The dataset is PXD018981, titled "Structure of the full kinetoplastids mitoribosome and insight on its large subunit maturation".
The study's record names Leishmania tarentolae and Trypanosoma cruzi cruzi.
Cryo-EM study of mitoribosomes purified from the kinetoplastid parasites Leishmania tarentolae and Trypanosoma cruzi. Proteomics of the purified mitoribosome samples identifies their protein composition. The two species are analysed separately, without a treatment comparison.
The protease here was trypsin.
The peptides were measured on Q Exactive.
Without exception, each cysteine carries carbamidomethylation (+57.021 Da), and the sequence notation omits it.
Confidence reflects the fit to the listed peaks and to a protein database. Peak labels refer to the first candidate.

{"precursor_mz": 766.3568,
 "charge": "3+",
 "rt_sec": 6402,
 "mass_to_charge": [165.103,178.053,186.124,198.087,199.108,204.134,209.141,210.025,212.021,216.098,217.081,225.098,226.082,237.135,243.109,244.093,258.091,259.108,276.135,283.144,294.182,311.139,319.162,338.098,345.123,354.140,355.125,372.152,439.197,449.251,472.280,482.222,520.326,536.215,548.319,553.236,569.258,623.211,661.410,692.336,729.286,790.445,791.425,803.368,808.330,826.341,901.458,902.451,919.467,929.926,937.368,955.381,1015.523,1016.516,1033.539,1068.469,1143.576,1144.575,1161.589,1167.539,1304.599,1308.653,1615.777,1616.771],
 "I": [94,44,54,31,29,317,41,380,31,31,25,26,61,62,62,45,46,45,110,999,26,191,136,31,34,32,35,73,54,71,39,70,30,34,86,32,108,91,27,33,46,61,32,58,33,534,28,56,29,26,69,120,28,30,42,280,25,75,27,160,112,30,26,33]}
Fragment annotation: {"204.134": "y2 +GK", "319.162": "y3 +D", "482.222": "y4 +Y", "569.258": "y5 +S", "729.286": "y6 +C", "826.341": "y7 +P", "955.381": "y8 +E", "1068.469": "y9 +I", "1167.539": "y10 +V", "1304.599": "y11 +H", "1615.777": "y14 +PTL", "929.926": "y16²⁺ +NE", "311.139": "b2 +YF", "439.197": "b3 +Q", "553.236": "b4 +N", "186.124": "y2-H2O", "808.330": "y7-H2O", "937.368": "y8-H2O", "536.215": "b4-NH3", "283.144": "a2", "199.108": "internal PT", "209.141": "internal HV-CO", "216.098": "internal NE-CO", "226.082": "internal NE-H2O", "237.135": "internal HV", "243.109": "internal QN", "244.093": "internal NE", "258.091": "internal PC", "276.135": "internal FQ", "345.123": "internal PCS", "354.140": "internal QNE-H2O", "372.152": "internal QNE", "449.251": "internal PTLH", "548.319": "internal PTLHV", "623.211": "internal PCSYD", "1616.771": "y14 13C"}
Plausible peptides:
- YFQNEPTLHVIEPCSYDGK | confident, 99%
Calculated monoisotopic mass: 2296.0470 Da
Precursor error: +0.7 ppm
Explained intensity: 75%
Bond coverage: 14 of 18
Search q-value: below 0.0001
Species: Leishmania tarentolae
Observed mass: 2296.049 Da
Residues whose order the peaks leave open: Y1-F2, P6-L8, G18-K19